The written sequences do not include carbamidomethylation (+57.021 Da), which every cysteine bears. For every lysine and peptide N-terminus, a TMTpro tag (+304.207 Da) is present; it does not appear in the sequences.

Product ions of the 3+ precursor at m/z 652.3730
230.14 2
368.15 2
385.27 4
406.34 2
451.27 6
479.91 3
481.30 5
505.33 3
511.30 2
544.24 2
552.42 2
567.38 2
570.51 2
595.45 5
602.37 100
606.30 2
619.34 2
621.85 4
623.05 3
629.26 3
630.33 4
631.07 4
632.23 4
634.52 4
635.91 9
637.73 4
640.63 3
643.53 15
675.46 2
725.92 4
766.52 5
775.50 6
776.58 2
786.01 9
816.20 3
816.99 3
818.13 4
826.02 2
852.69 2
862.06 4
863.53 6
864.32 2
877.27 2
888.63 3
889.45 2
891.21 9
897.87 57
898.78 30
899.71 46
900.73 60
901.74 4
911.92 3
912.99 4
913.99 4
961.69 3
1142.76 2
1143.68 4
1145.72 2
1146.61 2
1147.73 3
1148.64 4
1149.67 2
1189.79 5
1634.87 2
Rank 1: TVTCPMSGKPLR
Chance of being right: 90%
Modified residues: only the fixed ones
Molecular formula: C72[13C]14H149N19[15N]4O23S2
Share of listed intensity explained: 14%
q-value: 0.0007
Protein match: Nitric oxide synthase-interacting protein (NOSIP, Q9Y314)
Location: 182-193
Taxon: Homo sapiens
Precursor neutral mass: 1954.097 Da
Stretches of unproven order: S7-K9, P10-L11
Peak assignments:
230.14 2 unassigned
368.15 2 unassigned
385.27 4 y3
406.34 2 b1
451.27 6 unassigned
479.91 3 unassigned
481.30 5 y6(2+)
505.33 3 b2
511.30 2 unassigned
544.24 2 unassigned
552.42 2 unassigned
567.38 2 unassigned
570.51 2 unassigned
595.45 5 y8(2+)
602.37 100 unassigned
606.30 2 b3
619.34 2 unassigned
621.85 4 unassigned
623.05 3 unassigned
629.26 3 unassigned
630.33 4 unassigned
631.07 4 unassigned
632.23 4 unassigned
634.52 4 unassigned
635.91 9 unassigned
637.73 4 unassigned
640.63 3 unassigned
643.53 15 unassigned
675.46 2 y9(2+)
725.92 4 y10(2+)
766.52 5 b4
775.50 6 y11(2+)
776.58 2 unassigned
786.01 9 b9(2+)
816.20 3 unassigned
816.99 3 unassigned
818.13 4 unassigned
826.02 2 unassigned
852.69 2 unassigned
862.06 4 unassigned
863.53 6 b5
864.32 2 unassigned
877.27 2 unassigned
888.63 3 unassigned
889.45 2 unassigned
891.21 9 b11(2+)
897.87 57 unassigned
898.78 30 unassigned
899.71 46 unassigned
900.73 60 unassigned
901.74 4 unassigned
911.92 3 unassigned
912.99 4 unassigned
913.99 4 unassigned
961.69 3 y6
1142.76 2 unassigned
1143.68 4 unassigned
1145.72 2 unassigned
1146.61 2 unassigned
1147.73 3 unassigned
1148.64 4 unassigned
1149.67 2 unassigned
1189.79 5 y8
1634.87 2 unassigned

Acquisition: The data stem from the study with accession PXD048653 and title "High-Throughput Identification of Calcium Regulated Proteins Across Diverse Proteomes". The sample material stems from Homo sapiens. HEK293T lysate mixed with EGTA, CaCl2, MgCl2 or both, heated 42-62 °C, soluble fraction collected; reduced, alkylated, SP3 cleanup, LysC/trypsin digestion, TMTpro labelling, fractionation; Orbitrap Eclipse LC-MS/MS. Digested with trypsin. Instrument and fragmentation method: Orbitrap Eclipse, CID. MS2 resolution: low (0.5 m/z tolerance).